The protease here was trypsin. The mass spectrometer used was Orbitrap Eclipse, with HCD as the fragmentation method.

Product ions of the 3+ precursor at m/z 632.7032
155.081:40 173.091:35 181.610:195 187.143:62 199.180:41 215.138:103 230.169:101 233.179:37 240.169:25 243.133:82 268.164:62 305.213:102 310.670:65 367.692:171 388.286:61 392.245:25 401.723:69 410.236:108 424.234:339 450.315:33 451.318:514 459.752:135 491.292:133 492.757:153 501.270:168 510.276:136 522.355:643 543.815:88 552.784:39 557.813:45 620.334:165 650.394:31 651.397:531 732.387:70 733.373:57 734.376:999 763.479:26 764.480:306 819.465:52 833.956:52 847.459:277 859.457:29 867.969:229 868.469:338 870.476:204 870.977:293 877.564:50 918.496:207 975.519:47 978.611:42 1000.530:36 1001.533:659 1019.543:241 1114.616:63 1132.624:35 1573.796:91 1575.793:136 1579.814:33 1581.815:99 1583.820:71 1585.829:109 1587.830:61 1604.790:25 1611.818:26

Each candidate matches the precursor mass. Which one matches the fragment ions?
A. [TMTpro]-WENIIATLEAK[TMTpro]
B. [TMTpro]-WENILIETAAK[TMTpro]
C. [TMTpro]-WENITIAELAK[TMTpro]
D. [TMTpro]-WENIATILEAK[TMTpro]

D, peptide [TMTpro]-WENIATILEAK[TMTpro]. Series b and y, matched ions: 9 for A, 6 for B, 8 for C and 13 for D.

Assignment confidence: near certain, 99%
What each peak is:
int AT-18	155.08
int AT	173.09
int TI-28	187.14
int TI	215.14
int LE	243.13
tag ion	305.21
y(1)	451.32
b(1)	491.29
y(2)	522.36
b(2)	620.33
y(3)	651.40
b(3)	734.38
y(4)	764.48
a(4)	819.47
b(4)	847.46
y(5)	877.56
b(5)	918.50
y(6)	978.61
b(6)-18	1001.53
b(6)	1019.54
b(7)-18	1114.62
b(7)	1132.62